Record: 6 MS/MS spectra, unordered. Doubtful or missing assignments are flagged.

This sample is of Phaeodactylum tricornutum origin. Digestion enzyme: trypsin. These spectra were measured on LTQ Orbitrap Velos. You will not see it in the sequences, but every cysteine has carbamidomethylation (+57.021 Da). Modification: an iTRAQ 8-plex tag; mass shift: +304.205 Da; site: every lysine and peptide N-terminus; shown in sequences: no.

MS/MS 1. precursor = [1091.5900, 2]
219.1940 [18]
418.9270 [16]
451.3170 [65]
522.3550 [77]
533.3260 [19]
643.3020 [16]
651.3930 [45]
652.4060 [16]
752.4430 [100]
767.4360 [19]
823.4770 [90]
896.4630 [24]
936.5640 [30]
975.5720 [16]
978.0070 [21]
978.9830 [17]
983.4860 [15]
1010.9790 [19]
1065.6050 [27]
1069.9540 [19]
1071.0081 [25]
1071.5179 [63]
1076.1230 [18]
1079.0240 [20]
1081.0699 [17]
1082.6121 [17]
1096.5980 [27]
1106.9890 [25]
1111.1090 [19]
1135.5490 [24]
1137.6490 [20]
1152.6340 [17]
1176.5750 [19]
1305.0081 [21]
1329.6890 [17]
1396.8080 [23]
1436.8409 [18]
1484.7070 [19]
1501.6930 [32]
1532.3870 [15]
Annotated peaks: nothing assigned
Candidate peptides: no reliable match

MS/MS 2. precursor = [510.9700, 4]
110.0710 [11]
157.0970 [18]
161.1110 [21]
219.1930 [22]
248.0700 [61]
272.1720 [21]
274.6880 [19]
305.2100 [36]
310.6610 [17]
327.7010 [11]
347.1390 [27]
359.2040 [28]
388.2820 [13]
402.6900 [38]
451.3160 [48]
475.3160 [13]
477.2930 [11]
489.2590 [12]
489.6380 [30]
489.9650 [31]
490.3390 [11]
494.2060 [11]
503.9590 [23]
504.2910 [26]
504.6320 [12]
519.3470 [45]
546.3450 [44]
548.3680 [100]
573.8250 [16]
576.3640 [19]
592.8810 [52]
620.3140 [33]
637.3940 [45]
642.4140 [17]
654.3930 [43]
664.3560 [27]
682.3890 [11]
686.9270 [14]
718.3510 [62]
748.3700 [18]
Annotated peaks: nothing assigned
Candidate peptides: unassigned

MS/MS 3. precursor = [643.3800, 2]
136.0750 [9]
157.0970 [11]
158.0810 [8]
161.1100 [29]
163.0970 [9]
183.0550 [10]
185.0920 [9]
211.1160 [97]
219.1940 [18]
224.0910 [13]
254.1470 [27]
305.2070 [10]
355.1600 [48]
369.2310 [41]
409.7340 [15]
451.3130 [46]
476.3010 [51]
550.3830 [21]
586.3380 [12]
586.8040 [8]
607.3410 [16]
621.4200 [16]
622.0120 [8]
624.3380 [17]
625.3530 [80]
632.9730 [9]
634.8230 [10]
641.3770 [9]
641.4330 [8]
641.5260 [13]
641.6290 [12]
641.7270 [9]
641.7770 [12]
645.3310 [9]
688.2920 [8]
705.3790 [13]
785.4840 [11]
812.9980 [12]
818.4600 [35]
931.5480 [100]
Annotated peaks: nothing assigned
Candidate peptides: no reliable match

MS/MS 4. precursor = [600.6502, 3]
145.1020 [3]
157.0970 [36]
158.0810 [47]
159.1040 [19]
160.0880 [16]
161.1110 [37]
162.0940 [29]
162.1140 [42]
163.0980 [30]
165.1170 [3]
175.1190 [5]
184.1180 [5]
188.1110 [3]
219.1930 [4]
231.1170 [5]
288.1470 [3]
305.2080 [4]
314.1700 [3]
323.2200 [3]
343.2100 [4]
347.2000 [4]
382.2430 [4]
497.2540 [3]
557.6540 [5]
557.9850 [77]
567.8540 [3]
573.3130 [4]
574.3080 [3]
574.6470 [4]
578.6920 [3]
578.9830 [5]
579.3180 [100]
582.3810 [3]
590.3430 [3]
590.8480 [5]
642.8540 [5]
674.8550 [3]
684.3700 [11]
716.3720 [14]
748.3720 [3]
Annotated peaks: 175.12 y1 | 343.21 y3 | 674.86 y13^2 | 642.85 y13-64^2 | 579.32 p-64^3
Candidate peptides:
- M[Oxidation]GALTTTSAM[Oxidation]RPAR: about even

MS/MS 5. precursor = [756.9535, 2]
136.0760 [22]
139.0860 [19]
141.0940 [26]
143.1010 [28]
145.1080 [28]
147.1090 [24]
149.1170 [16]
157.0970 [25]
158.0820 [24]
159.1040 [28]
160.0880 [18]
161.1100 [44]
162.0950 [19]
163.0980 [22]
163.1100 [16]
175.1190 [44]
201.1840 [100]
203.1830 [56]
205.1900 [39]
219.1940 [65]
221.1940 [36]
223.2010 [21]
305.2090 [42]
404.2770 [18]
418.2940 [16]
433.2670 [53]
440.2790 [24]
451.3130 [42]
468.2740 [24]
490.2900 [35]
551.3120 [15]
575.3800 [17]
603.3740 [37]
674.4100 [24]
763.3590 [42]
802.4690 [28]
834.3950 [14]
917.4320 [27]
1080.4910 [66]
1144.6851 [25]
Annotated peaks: 451.31 y1 | 433.27 b1 | 490.29 b2 | 603.37 b3 | 674.41 b4 | 802.47 b5 | 575.38 a3 | 305.21 cleaved tag
Candidate peptides:
- QGLAQM[Oxidation]LK: highly likely
Elemental formula: C52[13C]14H117N17[15N]2O18S | Precursor error: -2.0 ppm | From protein: Uncharacterized protein (PTTT1_LOCUS23186, A0A8J9S6G1) | Protein positions: 24-31 | Residues whose order the peaks leave open: M6-L7

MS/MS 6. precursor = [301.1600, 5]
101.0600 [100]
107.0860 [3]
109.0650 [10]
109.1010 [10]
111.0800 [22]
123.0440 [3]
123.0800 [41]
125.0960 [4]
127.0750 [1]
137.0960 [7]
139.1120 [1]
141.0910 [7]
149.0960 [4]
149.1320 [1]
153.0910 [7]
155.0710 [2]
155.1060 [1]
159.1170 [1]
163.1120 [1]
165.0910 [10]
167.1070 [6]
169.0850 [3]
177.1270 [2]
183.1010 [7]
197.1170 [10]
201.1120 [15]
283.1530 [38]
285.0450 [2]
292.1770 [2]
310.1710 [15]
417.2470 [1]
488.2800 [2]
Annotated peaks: nothing assigned
Candidate peptides: none found